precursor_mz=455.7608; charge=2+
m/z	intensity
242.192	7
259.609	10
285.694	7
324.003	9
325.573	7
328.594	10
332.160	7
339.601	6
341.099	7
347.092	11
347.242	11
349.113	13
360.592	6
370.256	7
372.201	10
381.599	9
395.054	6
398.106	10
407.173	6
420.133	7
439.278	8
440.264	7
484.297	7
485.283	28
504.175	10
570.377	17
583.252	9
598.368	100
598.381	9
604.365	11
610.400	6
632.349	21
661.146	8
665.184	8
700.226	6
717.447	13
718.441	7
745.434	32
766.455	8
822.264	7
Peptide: SGARIIFF - 70%; TRNIIFF - 30%
Peaks accounted for, assuming the first: 372.201 b4, 485.283 b5, 570.377 a6, 598.368 b6, 745.434 b7, 766.455 y6

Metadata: Sample organism: Mus musculus. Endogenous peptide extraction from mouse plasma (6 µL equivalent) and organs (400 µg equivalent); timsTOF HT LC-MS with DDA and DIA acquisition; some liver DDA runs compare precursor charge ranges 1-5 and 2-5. Conditions of this sample: material: plasma; extract: endogenous peptide extract. The peptides were not produced by a protease digestion step. The mass spectrometer used for acquisition was timsTOF HT.